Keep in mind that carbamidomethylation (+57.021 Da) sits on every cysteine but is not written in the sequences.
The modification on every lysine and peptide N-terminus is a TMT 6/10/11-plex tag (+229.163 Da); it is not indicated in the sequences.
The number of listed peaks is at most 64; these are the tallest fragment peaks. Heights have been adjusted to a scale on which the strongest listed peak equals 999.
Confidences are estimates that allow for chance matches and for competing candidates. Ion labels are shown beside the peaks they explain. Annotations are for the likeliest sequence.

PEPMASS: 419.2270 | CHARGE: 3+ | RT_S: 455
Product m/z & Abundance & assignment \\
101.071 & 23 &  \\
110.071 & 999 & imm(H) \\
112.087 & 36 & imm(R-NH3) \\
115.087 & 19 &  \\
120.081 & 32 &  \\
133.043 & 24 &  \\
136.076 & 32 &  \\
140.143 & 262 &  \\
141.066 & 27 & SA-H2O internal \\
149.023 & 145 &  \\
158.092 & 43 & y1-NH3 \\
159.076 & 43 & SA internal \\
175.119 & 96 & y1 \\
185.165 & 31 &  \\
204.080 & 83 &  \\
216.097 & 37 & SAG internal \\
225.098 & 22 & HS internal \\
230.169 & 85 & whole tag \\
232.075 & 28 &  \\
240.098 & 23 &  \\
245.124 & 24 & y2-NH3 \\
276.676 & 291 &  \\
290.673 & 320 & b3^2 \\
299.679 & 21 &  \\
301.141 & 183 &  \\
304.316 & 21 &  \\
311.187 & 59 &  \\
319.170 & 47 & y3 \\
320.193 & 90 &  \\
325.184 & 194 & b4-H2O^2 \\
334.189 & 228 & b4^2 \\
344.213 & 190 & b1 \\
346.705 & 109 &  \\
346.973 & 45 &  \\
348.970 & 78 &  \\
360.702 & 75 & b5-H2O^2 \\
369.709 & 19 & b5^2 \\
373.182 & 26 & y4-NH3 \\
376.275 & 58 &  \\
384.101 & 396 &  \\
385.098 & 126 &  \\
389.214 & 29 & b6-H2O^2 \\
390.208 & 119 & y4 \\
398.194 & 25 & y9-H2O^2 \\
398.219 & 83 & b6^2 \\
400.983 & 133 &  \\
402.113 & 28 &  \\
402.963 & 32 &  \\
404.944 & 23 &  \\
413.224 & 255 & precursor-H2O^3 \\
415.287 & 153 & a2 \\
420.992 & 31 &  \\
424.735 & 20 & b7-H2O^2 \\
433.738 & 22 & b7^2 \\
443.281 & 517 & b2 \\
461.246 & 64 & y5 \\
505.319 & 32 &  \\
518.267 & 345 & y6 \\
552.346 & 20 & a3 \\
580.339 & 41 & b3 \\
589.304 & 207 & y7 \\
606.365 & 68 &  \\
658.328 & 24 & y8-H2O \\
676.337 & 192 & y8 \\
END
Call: NVHSAGAAGSR
Match probability: 99%
PTMs: only the fixed ones
Formula: C48[13C]4H87N18[15N]O17
Theoretical neutral mass: 1254.6632 Da
Bonds covered: 9 of 10
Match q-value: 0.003
Observed mass: 1254.659 Da
Order not fixed by the main ion series: G9-S10

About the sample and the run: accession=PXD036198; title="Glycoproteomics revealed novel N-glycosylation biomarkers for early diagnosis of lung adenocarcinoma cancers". The sample was prepared from Homo sapiens. The sample: material: blood plasma; extract: HILIC-enriched N-glycopeptides, deglycosylated with PNGase F; mixed groups: stage I lung adenocarcinoma and healthy controls. enzyme=trypsin. Instrument = Q Exactive HF; fragmentation = HCD.